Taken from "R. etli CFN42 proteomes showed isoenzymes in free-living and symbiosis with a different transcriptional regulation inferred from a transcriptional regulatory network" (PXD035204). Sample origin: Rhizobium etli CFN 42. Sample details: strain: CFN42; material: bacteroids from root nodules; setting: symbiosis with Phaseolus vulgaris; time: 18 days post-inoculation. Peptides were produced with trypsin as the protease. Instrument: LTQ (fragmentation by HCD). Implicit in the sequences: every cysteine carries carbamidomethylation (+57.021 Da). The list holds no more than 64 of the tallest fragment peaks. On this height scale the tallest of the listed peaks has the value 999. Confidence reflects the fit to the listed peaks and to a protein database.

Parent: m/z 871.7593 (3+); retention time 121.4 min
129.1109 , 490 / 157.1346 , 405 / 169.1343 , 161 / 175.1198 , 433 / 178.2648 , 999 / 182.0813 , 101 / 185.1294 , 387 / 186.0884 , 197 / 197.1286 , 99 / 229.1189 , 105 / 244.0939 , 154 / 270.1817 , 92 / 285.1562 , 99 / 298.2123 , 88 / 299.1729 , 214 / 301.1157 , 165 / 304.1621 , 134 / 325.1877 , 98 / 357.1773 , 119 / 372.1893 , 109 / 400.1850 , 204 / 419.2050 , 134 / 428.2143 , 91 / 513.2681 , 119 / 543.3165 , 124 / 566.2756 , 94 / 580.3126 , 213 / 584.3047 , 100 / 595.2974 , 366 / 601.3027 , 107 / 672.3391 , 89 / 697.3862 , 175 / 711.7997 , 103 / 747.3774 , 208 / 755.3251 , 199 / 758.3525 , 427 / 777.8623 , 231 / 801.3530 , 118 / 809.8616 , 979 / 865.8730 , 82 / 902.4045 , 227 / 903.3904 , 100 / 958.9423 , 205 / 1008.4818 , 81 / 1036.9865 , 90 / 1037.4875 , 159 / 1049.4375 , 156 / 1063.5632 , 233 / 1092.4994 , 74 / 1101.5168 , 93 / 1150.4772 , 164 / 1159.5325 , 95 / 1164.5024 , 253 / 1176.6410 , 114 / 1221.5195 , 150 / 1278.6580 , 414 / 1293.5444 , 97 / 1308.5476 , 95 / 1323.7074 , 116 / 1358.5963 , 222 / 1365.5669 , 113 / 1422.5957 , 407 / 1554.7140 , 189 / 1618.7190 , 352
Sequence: ALIDQGVIGQPVGGSATFM(ox)CPGHER (99%)
Chemical formula: C111H177N33O36S2 | Error: +3.3 ppm | Matched intensity: 63% | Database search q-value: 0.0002 | Organism: Rhizobium etli
Fragment ions: 809.8616 = y15(2+) | 175.1198 = y1 | 1422.5957 = y13 | 157.1346 = a2 | 185.1294 = b2 | 595.2974 = y5 | 1618.7190 = y15 | 777.8623 = y15-64(2+) | 902.4045 = y17(2+) | 1358.5963 = y13-64 | 299.1729 = internal IGQ | 580.3126 = b6-18 | 958.9423 = y18(2+) | 400.1850 = internal DQGV | 755.3251 = y6 | 186.0884 = internal QG | 1554.7140 = y15-64 | 697.3862 = b7 | 301.1157 = internal DQG | 1150.4772 = y9 | 169.1343 = internal PV-28 | 1037.4875 = y20(2+) 13C | 1049.4375 = y8 | 244.0939 = internal DQ | 1221.5195 = y10 | 304.1621 = y2 | 357.1773 = internal IDQ | 801.3530 = y15-17(2+) | 1365.5669 = y12 | 229.1189 = internal ID | 711.7997 = y13(2+) | 197.1286 = internal PV | 285.1562 = internal QGV | 325.1877 = internal QPV | 1308.5476 = y11 | 270.1817 = internal GVI | 1036.9865 = y20(2+) | 298.2123 = b3 | 1008.4818 = y19(2+) | 1092.4994 = y21-17(2+)